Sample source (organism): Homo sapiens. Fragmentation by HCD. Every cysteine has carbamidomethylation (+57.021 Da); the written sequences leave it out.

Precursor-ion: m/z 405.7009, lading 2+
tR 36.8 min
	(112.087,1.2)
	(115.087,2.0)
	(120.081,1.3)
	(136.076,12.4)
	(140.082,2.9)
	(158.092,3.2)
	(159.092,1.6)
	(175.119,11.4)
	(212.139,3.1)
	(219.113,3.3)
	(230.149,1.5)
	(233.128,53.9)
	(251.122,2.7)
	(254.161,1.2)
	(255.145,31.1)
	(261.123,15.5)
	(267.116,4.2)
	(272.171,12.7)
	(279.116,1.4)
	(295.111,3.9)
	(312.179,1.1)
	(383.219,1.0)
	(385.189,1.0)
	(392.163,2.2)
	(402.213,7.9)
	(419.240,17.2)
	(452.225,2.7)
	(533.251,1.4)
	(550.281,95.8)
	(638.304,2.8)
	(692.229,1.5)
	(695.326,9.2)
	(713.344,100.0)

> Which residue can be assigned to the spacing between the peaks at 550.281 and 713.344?
Measured gap 163.063 versus residue mass 163.063: a match to tyrosine (Y).

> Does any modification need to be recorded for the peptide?
No modification to report.

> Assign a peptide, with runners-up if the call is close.
PYMFPR (almost certain, 99%)

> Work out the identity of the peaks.
112.087 → Imm-R-17
120.081 → Imm-F
136.076 → Imm-Y
158.092 → y1-17
175.119 → y1
233.128 → a2
251.122 → internal-MF-28
254.161 → y2-18
255.145 → y2-17
261.123 → b2
267.116 → internal-YM-28
272.171 → y2
279.116 → internal-MF
295.111 → internal-YM
392.163 → b3
402.213 → y3-17
419.240 → y3
533.251 → y4-17
550.281 → y4
713.344 → y5